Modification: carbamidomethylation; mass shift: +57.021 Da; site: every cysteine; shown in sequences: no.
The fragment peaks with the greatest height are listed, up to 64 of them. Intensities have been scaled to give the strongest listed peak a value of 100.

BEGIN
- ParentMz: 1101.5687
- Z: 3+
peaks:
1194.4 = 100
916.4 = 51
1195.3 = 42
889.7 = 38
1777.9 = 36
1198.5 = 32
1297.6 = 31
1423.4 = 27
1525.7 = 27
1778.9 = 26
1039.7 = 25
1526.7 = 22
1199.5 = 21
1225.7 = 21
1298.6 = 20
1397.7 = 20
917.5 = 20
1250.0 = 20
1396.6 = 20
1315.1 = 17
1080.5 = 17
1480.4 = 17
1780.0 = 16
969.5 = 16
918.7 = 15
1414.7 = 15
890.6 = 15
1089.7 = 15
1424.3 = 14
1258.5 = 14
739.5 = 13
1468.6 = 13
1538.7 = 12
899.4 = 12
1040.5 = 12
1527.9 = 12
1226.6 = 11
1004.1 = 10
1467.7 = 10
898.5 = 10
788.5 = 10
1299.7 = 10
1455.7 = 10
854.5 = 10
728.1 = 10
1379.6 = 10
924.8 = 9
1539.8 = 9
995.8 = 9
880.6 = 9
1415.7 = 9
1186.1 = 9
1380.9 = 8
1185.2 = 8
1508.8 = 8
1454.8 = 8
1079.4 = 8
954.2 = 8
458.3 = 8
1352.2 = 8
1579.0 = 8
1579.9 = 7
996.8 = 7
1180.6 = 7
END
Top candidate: KTDNSELQPLVSAAAPAAAAVVTQDDHGSPTIK 99%
PTMs: none
Formula: C141H232N40O51
Monoisotopic mass: 3301.6790 Da
Precursor error: +1.6 ppm
Share of listed intensity explained: 70%
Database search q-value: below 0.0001
Explained peaks: 458.3 y4; 739.5 y7; 854.5 y8; 969.5 y9; 1198.5 y11; 1297.6 y12; 1396.6 y13; 1467.7 y14; 1538.7 y15; 1777.9 y18; 889.7 y18^2+; 1039.7 y22^2+; 1194.4 y25^2+; 1258.5 y26^2+; 1315.1 y27^2+; 788.5 b7; 916.4 b8; 1225.7 b11; 1454.8 b14; 728.1 b14^2+; 1525.7 b15; 954.2 b20^2+; 1423.4 b29^2+; 1079.4 y10-H2O; 1180.6 y11-H2O; 880.6 y18-H2O^2+; 1185.2 y25-H2O^2+; 898.5 b8-H2O; 899.4 b8-NH3; 1508.8 b15-NH3; 1379.6 b28^2+ or y13-NH3; 917.5 b8 13C; 1199.5 y11 13C; 1226.6 b11 13C; 1298.6 y12 13C; 1397.7 y13 13C; 1526.7 b15 13C; 1539.8 y15 13C; 1778.9 y18 13C

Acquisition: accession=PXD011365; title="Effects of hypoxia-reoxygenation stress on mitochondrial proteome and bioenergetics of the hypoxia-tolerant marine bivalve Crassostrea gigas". Taxonomy: Magallana gigas. Recorded for this sample: material: gill mitochondria; extract: phosphoprotein-enriched mitochondrial proteins. Digestion of the proteins employed trypsin. Fragment masses are of low resolution, good to about 0.5 m/z.